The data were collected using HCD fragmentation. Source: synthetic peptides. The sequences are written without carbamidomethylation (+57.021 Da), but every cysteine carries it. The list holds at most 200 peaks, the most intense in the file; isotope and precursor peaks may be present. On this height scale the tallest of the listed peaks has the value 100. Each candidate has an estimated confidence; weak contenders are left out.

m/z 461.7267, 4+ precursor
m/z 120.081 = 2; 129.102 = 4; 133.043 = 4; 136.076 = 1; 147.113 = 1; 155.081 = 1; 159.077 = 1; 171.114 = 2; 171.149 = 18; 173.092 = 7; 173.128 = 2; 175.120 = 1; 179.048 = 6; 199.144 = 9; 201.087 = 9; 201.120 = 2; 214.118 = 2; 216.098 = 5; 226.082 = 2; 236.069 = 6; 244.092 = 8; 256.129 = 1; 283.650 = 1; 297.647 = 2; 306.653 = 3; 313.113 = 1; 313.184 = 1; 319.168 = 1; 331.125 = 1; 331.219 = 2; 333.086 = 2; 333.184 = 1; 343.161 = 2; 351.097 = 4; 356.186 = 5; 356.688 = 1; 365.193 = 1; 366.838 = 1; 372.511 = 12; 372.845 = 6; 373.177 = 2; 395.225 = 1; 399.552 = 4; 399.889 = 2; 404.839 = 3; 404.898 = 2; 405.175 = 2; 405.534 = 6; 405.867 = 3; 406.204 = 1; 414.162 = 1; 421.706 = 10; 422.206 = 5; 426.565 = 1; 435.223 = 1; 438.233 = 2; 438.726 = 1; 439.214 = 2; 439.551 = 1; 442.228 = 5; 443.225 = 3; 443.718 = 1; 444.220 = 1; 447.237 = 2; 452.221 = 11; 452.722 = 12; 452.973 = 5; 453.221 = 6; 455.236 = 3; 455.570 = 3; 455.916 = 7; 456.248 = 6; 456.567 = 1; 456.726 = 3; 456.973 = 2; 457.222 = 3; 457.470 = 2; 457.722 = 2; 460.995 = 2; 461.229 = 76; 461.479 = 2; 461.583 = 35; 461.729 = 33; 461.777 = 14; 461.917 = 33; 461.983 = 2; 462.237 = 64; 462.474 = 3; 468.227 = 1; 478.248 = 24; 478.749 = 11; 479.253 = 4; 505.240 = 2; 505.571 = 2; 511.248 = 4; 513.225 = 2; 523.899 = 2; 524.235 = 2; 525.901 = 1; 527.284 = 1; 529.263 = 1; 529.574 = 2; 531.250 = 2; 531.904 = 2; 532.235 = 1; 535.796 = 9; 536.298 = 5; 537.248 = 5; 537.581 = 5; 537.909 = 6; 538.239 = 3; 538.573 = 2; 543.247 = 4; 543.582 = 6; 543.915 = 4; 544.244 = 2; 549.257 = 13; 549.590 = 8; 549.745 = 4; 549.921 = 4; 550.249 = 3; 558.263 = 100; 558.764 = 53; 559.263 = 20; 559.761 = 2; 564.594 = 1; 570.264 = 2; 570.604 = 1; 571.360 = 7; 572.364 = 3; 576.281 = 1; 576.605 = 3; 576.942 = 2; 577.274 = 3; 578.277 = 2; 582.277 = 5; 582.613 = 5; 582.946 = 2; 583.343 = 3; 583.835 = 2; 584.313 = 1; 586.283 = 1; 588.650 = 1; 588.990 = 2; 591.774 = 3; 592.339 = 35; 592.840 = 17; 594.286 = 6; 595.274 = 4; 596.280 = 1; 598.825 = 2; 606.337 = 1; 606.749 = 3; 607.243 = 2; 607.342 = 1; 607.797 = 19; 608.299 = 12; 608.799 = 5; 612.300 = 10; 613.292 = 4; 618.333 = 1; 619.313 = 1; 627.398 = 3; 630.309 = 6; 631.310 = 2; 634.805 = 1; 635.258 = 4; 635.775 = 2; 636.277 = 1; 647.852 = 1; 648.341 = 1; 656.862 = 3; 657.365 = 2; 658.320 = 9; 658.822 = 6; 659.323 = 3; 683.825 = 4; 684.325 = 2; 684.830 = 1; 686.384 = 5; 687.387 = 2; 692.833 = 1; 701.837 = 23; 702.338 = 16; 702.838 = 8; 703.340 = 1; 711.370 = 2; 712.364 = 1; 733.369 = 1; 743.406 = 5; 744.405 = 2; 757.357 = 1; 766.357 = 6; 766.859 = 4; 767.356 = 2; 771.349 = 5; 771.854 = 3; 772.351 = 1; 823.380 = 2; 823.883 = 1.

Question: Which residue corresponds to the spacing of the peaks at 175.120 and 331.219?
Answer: The match is arginine (R): gap 156.099, residue mass 156.101.

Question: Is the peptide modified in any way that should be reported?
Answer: No reportable modification.

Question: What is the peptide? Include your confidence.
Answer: VVNESTVCLMNHERR
Probability: 0.99

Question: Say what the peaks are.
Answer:
y1+ +R 175.12
y2+ +R 331.22
y5+ +NHE 711.37
y5++ 356.19
y6++ +M 421.71
y7++ +L 478.25
y7+++ 319.17
y8++ +C 558.26
y8+++ 372.51
y9++ +V 607.80
y9+++ 405.53
y10++ +T 658.32
y10+++ 439.21
y11++ +S 701.84
y11+++ 468.23
y12++ +E 766.36
y13++ +N 823.38
y13+++ 549.26
y14+++ +V 582.28
b2+ +VV 199.14
b3+ +N 313.18
b4+ +E 442.23
b5+ +S 529.26
b6+ +T 630.31
y8-NH3++ 549.75
y12-H2O++ 757.36
b6-H2O+ 612.30
a2+ 171.15
precursor-H2O++++ 457.22
precursor++++ 461.73
internal VN 214.12
internal NE-CO 216.10
internal NE-H2O 226.08
internal NE 244.09
internal NES-H2O 313.11
internal NES 331.13
internal VNE 343.16
immonium C(cam) 133.04
y5++ M+1 356.69
y8+++ M+1 372.85
y8+++ M+2 373.18
y9+++ M+1 405.87
y9+++ M+2 406.20
y6++ M+1 422.21
y10+++ M+1 439.55
precursor-H2O++++ M+1 457.47
precursor-H2O++++ M+2 457.72
precursor++++ M+1 461.98
y7++ M+1 478.75
y7++ M+2 479.25
y13+++ M+1 549.59
y13+++ M+2 549.92
y8-NH3++ M+1 550.25
y8++ M+1 558.76
y8++ M+2 559.26
y8++ M+3 559.76
y14+++ M+1 582.61
y14+++ M+2 582.95
y9++ M+1 608.30
y9++ M+2 608.80
b6+ M+1 631.31
y10++ M+1 658.82
y10++ M+2 659.32
y11++ M+1 702.34
y11++ M+2 702.84
y11++ M+3 703.34
y12++ M+1 766.86
y12++ M+2 767.36
y13++ M+1 823.88

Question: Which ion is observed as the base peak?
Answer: The peak at m/z 558.263 is assigned to y8++, which represents the last 8 residues (CLMNHERR), charge 2+.

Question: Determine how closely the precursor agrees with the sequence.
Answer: We calculate m/z 461.7280, so the error is -2.8 ppm.